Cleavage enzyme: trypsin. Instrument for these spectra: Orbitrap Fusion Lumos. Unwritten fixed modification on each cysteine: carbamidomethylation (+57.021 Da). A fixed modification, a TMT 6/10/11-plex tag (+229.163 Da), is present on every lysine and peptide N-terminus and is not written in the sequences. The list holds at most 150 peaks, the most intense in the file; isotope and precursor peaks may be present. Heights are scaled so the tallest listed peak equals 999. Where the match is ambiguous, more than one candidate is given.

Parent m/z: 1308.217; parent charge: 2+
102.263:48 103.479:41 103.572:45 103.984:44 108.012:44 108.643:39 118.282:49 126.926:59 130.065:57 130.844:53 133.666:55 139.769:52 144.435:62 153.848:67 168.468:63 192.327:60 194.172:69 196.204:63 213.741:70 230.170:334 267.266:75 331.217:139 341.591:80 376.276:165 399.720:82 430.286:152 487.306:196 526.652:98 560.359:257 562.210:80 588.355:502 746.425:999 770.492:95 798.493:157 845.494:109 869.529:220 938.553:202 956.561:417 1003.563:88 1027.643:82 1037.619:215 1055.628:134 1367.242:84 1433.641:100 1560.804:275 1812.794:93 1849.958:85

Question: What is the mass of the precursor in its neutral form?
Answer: The expression (m/z − 1.00728) × 2 evaluates to 2614.419 Da.

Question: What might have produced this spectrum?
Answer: TVGTPIASVPGSTNTGTVPGSEK
P(correct): 99%

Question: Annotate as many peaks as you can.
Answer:
230.170 tag ion
331.217 b1
376.276 y1
430.286 b2
487.306 b3
560.359 a4
588.355 b4
746.425 y5
770.492 a6
798.493 b6
845.494 y6
869.529 b7
938.553 b8-18
956.561 b8
1003.563 y8
1037.619 b9-18
1055.628 b9
1560.804 y14